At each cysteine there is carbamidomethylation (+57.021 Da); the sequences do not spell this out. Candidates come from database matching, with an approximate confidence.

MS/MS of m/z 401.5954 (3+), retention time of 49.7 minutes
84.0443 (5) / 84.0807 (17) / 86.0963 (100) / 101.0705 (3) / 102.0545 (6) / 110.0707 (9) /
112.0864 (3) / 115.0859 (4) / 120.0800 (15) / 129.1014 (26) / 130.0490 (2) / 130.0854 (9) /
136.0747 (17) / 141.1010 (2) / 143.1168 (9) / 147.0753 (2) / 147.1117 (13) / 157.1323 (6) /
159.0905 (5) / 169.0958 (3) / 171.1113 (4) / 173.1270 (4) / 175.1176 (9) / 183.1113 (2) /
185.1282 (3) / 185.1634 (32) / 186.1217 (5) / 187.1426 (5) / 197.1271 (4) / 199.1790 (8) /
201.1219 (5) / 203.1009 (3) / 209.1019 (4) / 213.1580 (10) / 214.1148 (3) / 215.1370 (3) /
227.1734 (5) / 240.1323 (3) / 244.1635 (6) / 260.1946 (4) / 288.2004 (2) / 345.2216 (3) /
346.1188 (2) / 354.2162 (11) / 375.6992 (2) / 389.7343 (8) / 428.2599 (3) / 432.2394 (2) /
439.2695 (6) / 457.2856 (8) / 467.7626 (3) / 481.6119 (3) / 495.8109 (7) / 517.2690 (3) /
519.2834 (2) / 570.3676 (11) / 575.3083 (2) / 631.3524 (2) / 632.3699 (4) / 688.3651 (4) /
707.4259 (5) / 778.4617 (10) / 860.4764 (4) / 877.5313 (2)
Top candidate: VIIVAHLGRPK
Est. probability: 99%
Competing matches: none close
Modifications: none; Molecular formula: C56H99N17O12; Matched intensity: 66%; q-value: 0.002; Order not fixed by the main ion series: V1-I2, G8-R9
What each peak is:
mz,ion
147.1117,y1
244.1635,y2
457.2856,y4
570.3676,y5
707.4259,y6
354.2162,y6^2+
778.4617,y7
389.7343,y7^2+
877.5313,y8
439.2695,y8^2+
495.8109,y9^2+
213.1580,b2
129.1014,y1-H2O
130.0854,y1-NH3
185.1634,a2
143.1168,VA-CO internal
171.1113,VA internal
199.1790,II-CO internal
209.1019,AH internal
227.1734,II internal
84.0807,K-NH3 immonium
86.0963,L/I immonium
110.0707,H immonium
112.0864,R-NH3 immonium

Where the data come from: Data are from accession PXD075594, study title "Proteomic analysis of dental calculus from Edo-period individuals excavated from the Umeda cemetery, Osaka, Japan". Protease: trypsin. Tandem mass spectra were obtained on Q Exactive Plus by means of HCD fragmentation.